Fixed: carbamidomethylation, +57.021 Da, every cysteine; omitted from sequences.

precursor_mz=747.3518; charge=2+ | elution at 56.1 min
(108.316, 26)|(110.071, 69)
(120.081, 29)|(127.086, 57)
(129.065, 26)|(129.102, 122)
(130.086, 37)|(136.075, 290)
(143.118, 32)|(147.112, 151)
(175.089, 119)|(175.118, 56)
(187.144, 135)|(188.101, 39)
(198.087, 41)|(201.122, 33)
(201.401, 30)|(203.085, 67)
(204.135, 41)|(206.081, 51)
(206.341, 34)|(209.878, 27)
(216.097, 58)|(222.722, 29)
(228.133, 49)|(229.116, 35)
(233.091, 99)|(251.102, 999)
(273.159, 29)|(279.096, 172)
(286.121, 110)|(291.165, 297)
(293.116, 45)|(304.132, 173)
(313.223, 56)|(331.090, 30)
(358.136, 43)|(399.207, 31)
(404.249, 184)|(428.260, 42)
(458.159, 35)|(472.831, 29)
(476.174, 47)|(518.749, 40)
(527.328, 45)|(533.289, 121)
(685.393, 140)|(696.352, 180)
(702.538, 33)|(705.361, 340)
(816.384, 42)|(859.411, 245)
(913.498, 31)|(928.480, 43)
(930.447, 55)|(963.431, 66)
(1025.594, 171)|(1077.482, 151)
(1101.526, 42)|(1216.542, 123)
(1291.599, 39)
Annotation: y(1)+ +K 147.11; y(6)+ 705.36; y(8)+ +EE 963.43; y(9)+ +N 1077.48; y(11)+ +TL 1291.60; b(2)+ +AM 203.09; b(3)+ +T 304.13; y(1)-H2O+ 129.10; y(1)-NH3+ 130.09; y(7)-H2O+ 816.38; b(3)-H2O+ 286.12; b(4)-H2O+ 399.21; a(2)+ 175.09
Candidate sequences:
- AMTLNEEPSTCLK - near certain, 99%
Modifications: only the fixed ones | Chemical formula: C61H104N16O23S2 | Monoisotopic mass: 1492.6902 Da | Precursor error: -0.7 ppm | Share of listed intensity explained: 24% | Bond coverage: 6 of 12 | Taxon: Saccharomyces cerevisiae | Precursor neutral mass: 1492.689 Da

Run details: The biological material was derived from Saccharomyces cerevisiae. The digest was prepared with trypsin. Acquired on Q Exactive with HCD.